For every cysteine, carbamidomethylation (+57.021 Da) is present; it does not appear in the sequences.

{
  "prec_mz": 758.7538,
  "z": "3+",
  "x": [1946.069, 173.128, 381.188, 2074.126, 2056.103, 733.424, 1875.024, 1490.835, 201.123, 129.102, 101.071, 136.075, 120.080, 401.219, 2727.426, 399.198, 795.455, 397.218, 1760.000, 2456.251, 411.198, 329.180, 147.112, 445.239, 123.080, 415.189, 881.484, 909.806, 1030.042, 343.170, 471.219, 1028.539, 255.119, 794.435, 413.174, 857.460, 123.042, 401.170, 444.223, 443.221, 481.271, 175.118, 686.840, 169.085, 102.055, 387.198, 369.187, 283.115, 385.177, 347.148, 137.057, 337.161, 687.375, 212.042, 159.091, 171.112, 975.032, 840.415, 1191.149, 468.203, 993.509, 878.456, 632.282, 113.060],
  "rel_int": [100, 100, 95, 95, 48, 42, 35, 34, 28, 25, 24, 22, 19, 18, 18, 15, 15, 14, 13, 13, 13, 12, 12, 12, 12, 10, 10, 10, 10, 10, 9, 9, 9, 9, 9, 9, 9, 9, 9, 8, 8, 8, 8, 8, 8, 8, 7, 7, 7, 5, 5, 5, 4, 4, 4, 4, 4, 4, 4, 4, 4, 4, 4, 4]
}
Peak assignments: y19 (1946.069), a2 (173.128), y20 (2074.126), y20-18 (2056.103), y7 (733.424), y18 (1875.024), y14 (1490.835), b2 (201.123), y1-18 (129.102), imm. Q (101.071), imm. Y (136.075), y15(2+) (795.455), y17 (1760.000), b3 (329.180), y1 (147.112), imm. W (159.091), internal GL (171.112)
Proposed peptide: SIQADGLVWGSSKLVPVGYGIK, probability 0.90
Modified residues: none
Formula: C105H168N26O30
Monoisotopic mass: 2273.2420 Da
Backbone bonds with an ion: 8 of 21

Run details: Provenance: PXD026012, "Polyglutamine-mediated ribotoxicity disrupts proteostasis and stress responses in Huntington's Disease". Species listed for the study: Homo sapiens and Mus musculus. The protease used was trypsin. The software merged each recognised isotope cluster into one peak at charge 1.